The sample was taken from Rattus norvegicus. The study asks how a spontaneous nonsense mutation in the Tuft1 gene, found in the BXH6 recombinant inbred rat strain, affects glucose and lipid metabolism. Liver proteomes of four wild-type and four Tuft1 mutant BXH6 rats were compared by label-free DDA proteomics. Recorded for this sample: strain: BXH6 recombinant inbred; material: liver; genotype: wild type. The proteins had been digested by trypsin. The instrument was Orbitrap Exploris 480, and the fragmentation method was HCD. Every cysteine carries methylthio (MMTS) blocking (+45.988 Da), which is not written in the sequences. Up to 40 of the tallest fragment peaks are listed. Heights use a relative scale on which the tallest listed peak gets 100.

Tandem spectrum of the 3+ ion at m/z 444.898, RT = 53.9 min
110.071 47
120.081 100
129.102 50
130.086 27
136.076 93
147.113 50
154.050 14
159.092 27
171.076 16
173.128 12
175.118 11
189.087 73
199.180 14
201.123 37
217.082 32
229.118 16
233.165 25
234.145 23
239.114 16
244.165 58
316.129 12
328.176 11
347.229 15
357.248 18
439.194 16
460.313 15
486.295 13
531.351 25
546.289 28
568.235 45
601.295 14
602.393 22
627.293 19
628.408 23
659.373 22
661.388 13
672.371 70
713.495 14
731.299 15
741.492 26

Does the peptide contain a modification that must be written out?
Negative.

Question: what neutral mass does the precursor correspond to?
The value is 1331.672 Da, the product of (m/z − 1.00728) and 3.

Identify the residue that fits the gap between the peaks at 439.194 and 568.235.
With a residue mass of 129.043, glutamate (E) matches the gap of 129.041.

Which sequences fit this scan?
HTAEEYAALLSK
Assignment confidence: almost certain

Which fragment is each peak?
imm(H) at 110.071 | y(1)-H2O+ at 129.102 | y(1)-NH3+ at 130.086 | imm(Y) at 136.076 | y(1)+ at 147.113 | y(2)+ at 234.145 | b(2)+ at 239.114 | y(3)+ at 347.229 | b(4)+ at 439.194 | y(4)+ at 460.313 | y(5)+ at 531.351 | b(5)+ at 568.235 | y(6)+ at 602.393 | b(6)+ at 731.299

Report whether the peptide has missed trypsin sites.
Zero missed sites.

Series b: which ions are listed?
b2, b4, b5 and b6.

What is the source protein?
NmrA-like family domain-containing protein 1 (RGD1311451_predicted, A6K4R6), residues 219 to 230; number of other genes with the same peptide: 1.